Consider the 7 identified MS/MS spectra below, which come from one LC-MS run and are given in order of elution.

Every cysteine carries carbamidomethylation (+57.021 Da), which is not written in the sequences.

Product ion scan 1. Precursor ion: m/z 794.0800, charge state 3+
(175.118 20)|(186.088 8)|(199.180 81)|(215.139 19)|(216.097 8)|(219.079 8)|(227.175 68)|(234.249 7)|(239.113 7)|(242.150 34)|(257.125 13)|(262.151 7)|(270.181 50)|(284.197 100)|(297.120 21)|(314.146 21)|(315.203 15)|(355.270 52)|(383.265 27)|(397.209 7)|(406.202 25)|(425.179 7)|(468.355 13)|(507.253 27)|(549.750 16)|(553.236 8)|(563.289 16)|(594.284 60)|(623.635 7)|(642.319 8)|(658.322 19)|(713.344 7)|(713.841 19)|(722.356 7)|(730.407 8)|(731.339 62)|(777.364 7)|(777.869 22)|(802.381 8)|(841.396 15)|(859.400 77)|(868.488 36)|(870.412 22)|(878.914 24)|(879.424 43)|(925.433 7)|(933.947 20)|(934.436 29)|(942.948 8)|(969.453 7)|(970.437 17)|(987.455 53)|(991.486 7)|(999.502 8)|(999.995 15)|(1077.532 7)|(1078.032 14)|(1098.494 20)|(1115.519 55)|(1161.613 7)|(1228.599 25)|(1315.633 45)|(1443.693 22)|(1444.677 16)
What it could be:
1. LLGVLQGQQQSLQQGAHSTGSSR (0.99)
Labelled peaks:
m/z 175.12: y1
m/z 262.15: y2
m/z 406.20: y4
m/z 507.25: y5
m/z 594.28: y6
m/z 731.34: y7
m/z 802.38: y8
m/z 859.40: y9
m/z 987.46: y10
m/z 1115.52: y11
m/z 1228.60: y12
m/z 1315.63: y13
m/z 658.32: y13²⁺
m/z 1443.69: y14
m/z 722.36: y14²⁺
m/z 878.91: y17²⁺
m/z 942.95: y18²⁺
m/z 999.50: y19²⁺
m/z 1077.53: y21²⁺
m/z 227.18: b2
m/z 284.20: b3
m/z 383.27: b4
m/z 841.40: y9-H2O
m/z 969.45: y10-H2O
m/z 970.44: y10-NH3
m/z 1098.49: y11-NH3
m/z 549.75: y11-NH3²⁺
m/z 713.84: y14-NH3²⁺
m/z 777.36: y15-H2O²⁺
m/z 777.87: y15-NH3²⁺
m/z 870.41: y17-NH3²⁺
m/z 933.95: y18-H2O²⁺
m/z 934.44: y18-NH3²⁺
m/z 199.18: a2
m/z 355.27: a4
m/z 186.09: internal-QG
m/z 216.10: internal-QS
m/z 242.15: internal-LQ
m/z 257.13: internal-QQ
m/z 270.18: internal-LGV
m/z 314.15: internal-QGQ
m/z 1000.00: y19²⁺ 13C
m/z 1078.03: y21²⁺ 13C

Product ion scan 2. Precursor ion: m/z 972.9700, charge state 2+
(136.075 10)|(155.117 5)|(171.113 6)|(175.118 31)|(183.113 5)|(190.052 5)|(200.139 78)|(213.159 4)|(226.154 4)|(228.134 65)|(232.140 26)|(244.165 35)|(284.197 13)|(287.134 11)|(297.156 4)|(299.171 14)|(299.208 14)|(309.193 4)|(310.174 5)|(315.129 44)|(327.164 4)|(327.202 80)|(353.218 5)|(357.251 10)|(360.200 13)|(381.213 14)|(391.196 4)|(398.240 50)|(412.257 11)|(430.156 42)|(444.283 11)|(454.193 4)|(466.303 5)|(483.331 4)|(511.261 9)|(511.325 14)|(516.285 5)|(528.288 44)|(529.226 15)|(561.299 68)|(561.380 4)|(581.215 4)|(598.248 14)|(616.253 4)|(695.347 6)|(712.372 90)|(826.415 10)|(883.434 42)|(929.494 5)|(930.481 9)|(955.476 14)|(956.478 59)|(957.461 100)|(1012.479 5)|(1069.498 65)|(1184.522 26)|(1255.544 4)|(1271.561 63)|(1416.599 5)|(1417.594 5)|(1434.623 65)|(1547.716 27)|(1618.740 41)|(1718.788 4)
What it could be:
1. NLVALYSDGEGNPSPAQGR (0.99)
Labelled peaks:
m/z 175.12: y1
m/z 232.14: y2
m/z 360.20: y3
m/z 528.29: y5
m/z 712.37: y7
m/z 826.42: y8
m/z 883.43: y9
m/z 1012.48: y10
m/z 1069.50: y11
m/z 1184.52: y12
m/z 1271.56: y13
m/z 1434.62: y14
m/z 1547.72: y15
m/z 1618.74: y16
m/z 228.13: b2
m/z 327.20: b3
m/z 398.24: b4
m/z 511.33: b5
m/z 511.26: y5-NH3
m/z 695.35: y7-NH3
m/z 1416.60: y14-H2O
m/z 1417.59: y14-NH3
m/z 309.19: b3-H2O
m/z 310.17: b3-NH3
m/z 381.21: b4-NH3
m/z 200.14: a2
m/z 299.21: a3
m/z 483.33: a5
m/z 171.11: internal-VA
m/z 213.16: internal-LV
m/z 284.20: internal-LVA
m/z 297.16: internal-PAQ
m/z 136.08: imm Y

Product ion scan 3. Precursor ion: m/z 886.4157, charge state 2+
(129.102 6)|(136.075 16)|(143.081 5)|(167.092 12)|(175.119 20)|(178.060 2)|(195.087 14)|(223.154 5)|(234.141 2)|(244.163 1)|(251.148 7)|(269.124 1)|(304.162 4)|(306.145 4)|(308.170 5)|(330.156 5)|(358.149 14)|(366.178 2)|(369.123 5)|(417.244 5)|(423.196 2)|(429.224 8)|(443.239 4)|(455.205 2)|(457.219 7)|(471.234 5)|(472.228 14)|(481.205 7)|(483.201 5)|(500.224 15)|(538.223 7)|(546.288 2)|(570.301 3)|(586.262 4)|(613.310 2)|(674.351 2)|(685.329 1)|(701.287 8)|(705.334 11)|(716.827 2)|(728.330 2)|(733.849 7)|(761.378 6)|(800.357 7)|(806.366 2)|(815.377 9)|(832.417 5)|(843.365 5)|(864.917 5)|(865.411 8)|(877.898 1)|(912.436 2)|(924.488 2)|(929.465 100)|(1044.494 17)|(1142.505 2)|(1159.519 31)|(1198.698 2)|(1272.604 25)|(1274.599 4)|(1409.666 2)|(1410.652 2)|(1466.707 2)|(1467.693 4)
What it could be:
1. [+43.0058]-VYGHLDDPASQEIER (0.99)
Labelled peaks:
m/z 175.12: y1
m/z 304.16: y2
m/z 417.24: y3
m/z 546.29: y4
m/z 674.35: y5
m/z 761.38: y6
m/z 832.42: y7
m/z 929.47: y8
m/z 1044.49: y9
m/z 1159.52: y10
m/z 1272.60: y11
m/z 1409.67: y12
m/z 705.33: y12²⁺
m/z 1466.71: y13
m/z 733.85: y13²⁺
m/z 815.38: y14²⁺
m/z 143.08: b1
m/z 306.15: b2
m/z 500.22: b4
m/z 613.31: b5
m/z 728.33: b6
m/z 843.37: b7
m/z 912.44: y8-NH3
m/z 1142.51: y10-NH3
m/z 806.37: y14-H2O²⁺
m/z 472.23: a4
m/z 877.90: p-NH3²⁺
m/z 167.09: internal-GH-CO
m/z 195.09: internal-GH
m/z 223.15: internal-HL-CO
m/z 251.15: internal-HL
m/z 308.17: internal-GHL
m/z 358.15: internal-YGH
m/z 366.18: internal-HLD
m/z 423.20: internal-GHLD
m/z 471.23: internal-YGHL
m/z 481.21: internal-HLDD
m/z 136.08: imm Y

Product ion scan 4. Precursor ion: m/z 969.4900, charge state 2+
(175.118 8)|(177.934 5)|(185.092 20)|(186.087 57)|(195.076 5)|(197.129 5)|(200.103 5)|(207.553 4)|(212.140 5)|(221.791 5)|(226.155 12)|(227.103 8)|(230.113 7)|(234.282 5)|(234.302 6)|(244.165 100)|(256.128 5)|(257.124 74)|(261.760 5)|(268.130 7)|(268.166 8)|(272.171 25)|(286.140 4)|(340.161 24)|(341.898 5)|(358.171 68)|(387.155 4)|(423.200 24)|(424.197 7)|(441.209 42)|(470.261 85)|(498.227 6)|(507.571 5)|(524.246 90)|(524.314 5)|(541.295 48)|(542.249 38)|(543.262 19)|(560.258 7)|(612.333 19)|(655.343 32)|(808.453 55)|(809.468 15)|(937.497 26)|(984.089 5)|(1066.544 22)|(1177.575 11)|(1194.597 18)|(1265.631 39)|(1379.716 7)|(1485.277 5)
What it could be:
1. [+43.0058]-AAATTTLAQEEPVAAPEPK (0.99)
Labelled peaks:
m/z 244.17: y2
m/z 470.26: y4
m/z 541.30: y5
m/z 612.33: y6
m/z 808.45: y8
m/z 937.50: y9
m/z 1066.54: y10
m/z 1194.60: y11
m/z 1265.63: y12
m/z 186.09: b2
m/z 257.12: b3
m/z 358.17: b4
m/z 226.16: y2-H2O
m/z 1177.58: y11-NH3
m/z 340.16: b4-H2O
m/z 441.21: b5-H2O
m/z 655.34: b7-H2O
m/z 197.13: internal-PV
m/z 200.10: internal-AQ
m/z 227.10: internal-EP
m/z 268.17: internal-PVA

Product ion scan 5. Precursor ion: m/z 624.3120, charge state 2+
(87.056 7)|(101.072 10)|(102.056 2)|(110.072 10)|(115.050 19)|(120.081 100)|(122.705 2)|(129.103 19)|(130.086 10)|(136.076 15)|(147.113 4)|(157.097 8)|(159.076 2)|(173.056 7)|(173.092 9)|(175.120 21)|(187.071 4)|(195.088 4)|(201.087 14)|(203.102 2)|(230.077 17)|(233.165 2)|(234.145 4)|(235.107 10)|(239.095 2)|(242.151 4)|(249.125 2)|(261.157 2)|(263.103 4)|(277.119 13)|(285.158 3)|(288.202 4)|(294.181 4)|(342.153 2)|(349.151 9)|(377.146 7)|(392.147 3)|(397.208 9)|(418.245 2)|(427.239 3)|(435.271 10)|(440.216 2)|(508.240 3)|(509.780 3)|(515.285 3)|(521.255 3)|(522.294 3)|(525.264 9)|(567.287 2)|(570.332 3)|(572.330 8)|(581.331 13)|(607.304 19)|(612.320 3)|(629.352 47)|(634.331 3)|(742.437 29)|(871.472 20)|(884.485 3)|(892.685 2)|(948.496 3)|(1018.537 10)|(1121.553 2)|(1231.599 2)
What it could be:
1. [+43.0058]-ADFEIGHFLR (0.99)
Labelled peaks:
m/z 175.12: y1
m/z 288.20: y2
m/z 435.27: y3
m/z 572.33: y4
m/z 629.35: y5
m/z 742.44: y6
m/z 871.47: y7
m/z 1018.54: y8
m/z 509.78: y8²⁺
m/z 567.29: y9²⁺
m/z 115.05: b1
m/z 230.08: b2
m/z 377.15: b3
m/z 418.25: y3-NH3
m/z 612.32: y5-NH3
m/z 427.24: y7-H2O²⁺
m/z 87.06: a1
m/z 349.15: a3
m/z 195.09: internal-GH
m/z 233.17: internal-FL-CO
m/z 235.11: internal-DF-CO
m/z 249.13: internal-FE-CO
m/z 261.16: internal-FL
m/z 263.10: internal-DF
m/z 277.12: internal-FE
m/z 342.15: internal-GHF
m/z 392.15: internal-DFE
m/z 102.06: imm E
m/z 110.07: imm H
m/z 120.08: imm F

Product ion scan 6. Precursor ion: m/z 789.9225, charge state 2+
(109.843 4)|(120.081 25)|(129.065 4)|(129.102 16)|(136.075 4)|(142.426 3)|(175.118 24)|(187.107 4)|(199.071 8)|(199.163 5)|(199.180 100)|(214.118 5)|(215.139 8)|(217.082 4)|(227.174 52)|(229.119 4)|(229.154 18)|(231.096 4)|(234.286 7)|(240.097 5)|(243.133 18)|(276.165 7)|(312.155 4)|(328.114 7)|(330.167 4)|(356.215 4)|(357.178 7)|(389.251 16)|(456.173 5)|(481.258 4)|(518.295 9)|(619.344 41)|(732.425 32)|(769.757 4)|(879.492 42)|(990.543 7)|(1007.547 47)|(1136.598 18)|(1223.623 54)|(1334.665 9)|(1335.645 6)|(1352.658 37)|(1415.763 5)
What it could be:
1. LLESEQFLTELTR (0.99)
Labelled peaks:
m/z 175.12: y1
m/z 276.17: y2
m/z 389.25: y3
m/z 518.30: y4
m/z 619.34: y5
m/z 732.43: y6
m/z 879.49: y7
m/z 1007.55: y8
m/z 1136.60: y9
m/z 1223.62: y10
m/z 1352.66: y11
m/z 227.17: b2
m/z 356.22: b3
m/z 1334.67: y11-H2O
m/z 1335.65: y11-NH3
m/z 199.18: a2
m/z 199.07: internal-ES-H2O
m/z 215.14: internal-LT
m/z 217.08: internal-ES
m/z 231.10: internal-TE
m/z 243.13: internal-LE
m/z 312.16: internal-LES-H2O
m/z 330.17: internal-LES
m/z 120.08: imm F

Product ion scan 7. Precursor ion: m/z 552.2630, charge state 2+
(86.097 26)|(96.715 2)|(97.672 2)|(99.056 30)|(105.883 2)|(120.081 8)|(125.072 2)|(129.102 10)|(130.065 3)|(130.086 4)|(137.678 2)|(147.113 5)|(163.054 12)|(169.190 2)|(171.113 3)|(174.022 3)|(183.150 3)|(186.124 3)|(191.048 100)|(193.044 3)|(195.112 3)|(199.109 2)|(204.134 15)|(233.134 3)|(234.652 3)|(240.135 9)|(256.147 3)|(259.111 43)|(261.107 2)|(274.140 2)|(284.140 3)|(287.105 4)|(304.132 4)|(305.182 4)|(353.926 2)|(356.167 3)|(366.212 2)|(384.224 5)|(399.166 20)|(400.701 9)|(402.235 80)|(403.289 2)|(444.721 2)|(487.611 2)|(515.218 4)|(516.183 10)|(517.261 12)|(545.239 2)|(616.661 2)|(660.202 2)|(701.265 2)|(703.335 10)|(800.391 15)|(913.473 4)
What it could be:
1. [+43.0058]-M[+15.9949]LPWDPTGK (0.99)
Labelled peaks:
m/z 147.11: y1
m/z 204.13: y2
m/z 305.18: y3
m/z 402.24: y4
m/z 517.26: y5
m/z 703.34: y6
m/z 800.39: y7
m/z 400.70: y7²⁺
m/z 913.47: y8
m/z 191.05: b1
m/z 304.13: b2
m/z 129.10: y1-H2O
m/z 130.09: y1-NH3
m/z 186.12: y2-H2O
m/z 384.22: y4-H2O
m/z 240.14: b2-CH4SO
m/z 163.05: a1
m/z 171.11: internal-PT-CO
m/z 199.11: internal-PT
m/z 284.14: internal-PW
m/z 399.17: internal-PWD
m/z 86.10: imm L/I

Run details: In terms of species, the sample is from Homo sapiens. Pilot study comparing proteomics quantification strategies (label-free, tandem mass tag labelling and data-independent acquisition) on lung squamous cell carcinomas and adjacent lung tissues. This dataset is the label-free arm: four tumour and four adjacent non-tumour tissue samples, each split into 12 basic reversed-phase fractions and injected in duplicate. The sample: material: lung tissue; clinical group: lung squamous cell carcinoma tumor; method: label-free LC-MS/MS, Q Exactive, basic reversed-phase fractionation; fraction: bRPLC fraction 01. Which fragmentation method? HCD.